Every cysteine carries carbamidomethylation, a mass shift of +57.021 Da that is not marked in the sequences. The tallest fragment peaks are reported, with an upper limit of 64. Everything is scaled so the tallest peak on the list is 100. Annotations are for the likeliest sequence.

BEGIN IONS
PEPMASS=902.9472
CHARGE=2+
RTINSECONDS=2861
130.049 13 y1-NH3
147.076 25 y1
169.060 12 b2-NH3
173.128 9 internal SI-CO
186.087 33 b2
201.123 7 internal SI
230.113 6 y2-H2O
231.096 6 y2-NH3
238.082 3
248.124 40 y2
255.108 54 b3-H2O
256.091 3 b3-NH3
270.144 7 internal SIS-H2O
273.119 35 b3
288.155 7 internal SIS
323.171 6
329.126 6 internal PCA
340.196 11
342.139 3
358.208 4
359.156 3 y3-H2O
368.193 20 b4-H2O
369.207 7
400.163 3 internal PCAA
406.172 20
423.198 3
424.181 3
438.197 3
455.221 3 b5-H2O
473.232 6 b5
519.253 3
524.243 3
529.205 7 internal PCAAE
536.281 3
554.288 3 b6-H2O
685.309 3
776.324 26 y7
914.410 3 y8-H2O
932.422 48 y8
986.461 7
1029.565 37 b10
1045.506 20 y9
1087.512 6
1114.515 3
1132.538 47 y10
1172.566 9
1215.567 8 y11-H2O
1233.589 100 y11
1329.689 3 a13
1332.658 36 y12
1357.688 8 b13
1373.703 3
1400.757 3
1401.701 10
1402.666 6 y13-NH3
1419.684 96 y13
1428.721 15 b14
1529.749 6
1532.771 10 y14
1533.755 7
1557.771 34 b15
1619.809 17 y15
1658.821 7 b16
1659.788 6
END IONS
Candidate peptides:
  GQSISVTSIRPCAAETQ, probability 0.99
Chemical formula: C73H125N23O28S
Error: +0.7 ppm
Explained intensity: 86%
Bond coverage: 13 of 16
Neutral mass: 1803.880 Da
Order not fixed by the main ion series: G1-Q2, P11-A13

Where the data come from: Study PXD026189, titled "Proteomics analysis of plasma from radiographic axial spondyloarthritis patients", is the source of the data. Sample species: Homo sapiens. Protein cleavage by trypsin. The instrument used was Q Exactive HF.